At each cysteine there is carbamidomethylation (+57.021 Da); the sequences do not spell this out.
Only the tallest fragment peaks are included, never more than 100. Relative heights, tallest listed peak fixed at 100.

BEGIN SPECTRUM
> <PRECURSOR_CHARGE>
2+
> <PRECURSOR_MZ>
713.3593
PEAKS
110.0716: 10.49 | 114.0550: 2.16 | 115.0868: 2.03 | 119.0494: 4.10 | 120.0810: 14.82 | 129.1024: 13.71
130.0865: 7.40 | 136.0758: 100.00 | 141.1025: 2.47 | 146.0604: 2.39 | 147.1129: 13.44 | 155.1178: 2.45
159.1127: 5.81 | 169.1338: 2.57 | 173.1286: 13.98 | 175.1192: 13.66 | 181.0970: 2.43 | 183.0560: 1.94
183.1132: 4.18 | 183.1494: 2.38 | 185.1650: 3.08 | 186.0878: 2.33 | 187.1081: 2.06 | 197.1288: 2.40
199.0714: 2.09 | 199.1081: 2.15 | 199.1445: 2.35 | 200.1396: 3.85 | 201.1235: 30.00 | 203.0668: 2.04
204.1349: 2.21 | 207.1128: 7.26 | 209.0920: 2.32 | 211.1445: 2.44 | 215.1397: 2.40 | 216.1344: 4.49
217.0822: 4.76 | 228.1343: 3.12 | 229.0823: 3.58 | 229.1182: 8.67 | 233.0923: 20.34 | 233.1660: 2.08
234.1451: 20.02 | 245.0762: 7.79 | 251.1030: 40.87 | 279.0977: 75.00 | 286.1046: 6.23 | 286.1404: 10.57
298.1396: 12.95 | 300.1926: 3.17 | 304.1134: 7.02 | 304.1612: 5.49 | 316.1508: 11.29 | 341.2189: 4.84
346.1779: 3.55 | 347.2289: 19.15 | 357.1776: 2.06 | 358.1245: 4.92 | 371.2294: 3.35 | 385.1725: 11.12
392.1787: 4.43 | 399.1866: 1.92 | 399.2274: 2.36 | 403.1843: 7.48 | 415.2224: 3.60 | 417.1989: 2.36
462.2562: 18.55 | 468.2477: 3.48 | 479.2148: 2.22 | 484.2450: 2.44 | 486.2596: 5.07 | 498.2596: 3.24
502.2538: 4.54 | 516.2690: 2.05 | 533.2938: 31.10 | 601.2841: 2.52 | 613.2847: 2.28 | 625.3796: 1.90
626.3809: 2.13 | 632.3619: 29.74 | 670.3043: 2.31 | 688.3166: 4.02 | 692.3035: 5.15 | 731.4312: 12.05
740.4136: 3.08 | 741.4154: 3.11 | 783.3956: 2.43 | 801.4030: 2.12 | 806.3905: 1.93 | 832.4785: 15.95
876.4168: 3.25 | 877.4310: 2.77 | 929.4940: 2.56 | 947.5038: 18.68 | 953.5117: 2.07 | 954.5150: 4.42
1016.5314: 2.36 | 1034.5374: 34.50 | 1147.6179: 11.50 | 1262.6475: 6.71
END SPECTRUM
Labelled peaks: [(147.11, "y(1) +K"), (234.15, "y(2) +S"), (347.23, "y(3) +L"), (462.26, "y(4) +D"), (533.29, "y(5) +A"), (632.36, "y(6) +V"), (731.43, "y(7) +V"), (832.48, "y(8) +T"), (947.50, "y(9) +D"), (1034.54, "y(10) +S"), (1147.62, "y(11) +L"), (1262.65, "y(12) +D"), (279.10, "b(2) +YD"), (392.18, "b(3) +L"), (479.21, "b(4) +S"), (129.10, "y(1)-H2O"), (130.09, "y(1)-NH3"), (216.13, "y(2)-H2O"), (516.27, "y(5)-NH3"), (929.49, "y(9)-H2O"), (1016.53, "y(10)-H2O"), (251.10, "a(2)"), (173.13, "int. LS-CO"), (183.11, "int. LS-H2O"), (199.07, "int. DT-H2O"), (199.14, "int. VV"), (201.12, "int. LS"), (203.07, "int. SD"), (217.08, "int. DT"), (229.12, "int. DL"), (286.10, "int. SDT-H2O"), (286.14, "int. VAD"), (298.14, "int. DLS-H2O"), (300.19, "int. TVV"), (304.11, "int. SDT"), (316.15, "int. DLS"), (371.23, "int. TVVA"), (399.23, "int. VADL"), (403.18, "int. SDTV"), (415.22, "int. DTVV"), (417.20, "int. LSDT"), (136.08, "immonium Y")]
Peptide: YDLSDTVVADLSK (confident, 99%)
PTMs: none
Chemical formula: C62H100N14O24
Bonds covered: 12 of 12
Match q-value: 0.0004

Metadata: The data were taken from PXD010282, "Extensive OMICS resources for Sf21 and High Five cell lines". Organisms in this study: Spodoptera frugiperda and Trichoplusia ni. Conditions of this sample: strain: Sf21; material: cells; extract: tryptic peptides, high pH reversed-phase prefractionated; method: MaxQuant Andromeda peak list, HCD FTMS. The protease here was trypsin. The peak lists were processed by MaxQuant, which moves fragments of known charge to their 1+ m/z.